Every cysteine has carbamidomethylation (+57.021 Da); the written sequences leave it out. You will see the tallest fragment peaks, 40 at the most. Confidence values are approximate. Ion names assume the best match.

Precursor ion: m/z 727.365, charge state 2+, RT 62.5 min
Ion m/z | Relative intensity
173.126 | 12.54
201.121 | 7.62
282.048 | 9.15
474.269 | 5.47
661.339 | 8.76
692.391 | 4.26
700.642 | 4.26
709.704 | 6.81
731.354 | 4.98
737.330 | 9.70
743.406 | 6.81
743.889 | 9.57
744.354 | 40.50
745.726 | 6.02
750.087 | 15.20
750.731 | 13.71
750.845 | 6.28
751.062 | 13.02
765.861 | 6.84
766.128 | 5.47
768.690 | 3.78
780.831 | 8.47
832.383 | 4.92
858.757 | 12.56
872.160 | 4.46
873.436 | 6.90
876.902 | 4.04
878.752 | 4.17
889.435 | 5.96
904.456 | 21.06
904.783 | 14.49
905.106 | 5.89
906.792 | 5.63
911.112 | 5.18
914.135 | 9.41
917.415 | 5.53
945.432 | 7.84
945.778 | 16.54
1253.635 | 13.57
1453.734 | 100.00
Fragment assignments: a2 at 173.126, b2 at 201.121, y11 at 1253.635, precursor at 1453.734
Interpretation: SISYEELDVLTGK
Confidence: 0.60
Lower-ranked matches: something unlisted [0.40]

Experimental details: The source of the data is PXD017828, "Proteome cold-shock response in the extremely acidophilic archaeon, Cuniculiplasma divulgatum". Biological source: Cuniculiplasma divulgatum. The sample: strain: S5 (JCM 30642T); material: cells; medium: modified DSMZ medium 88. Cleaved with trypsin.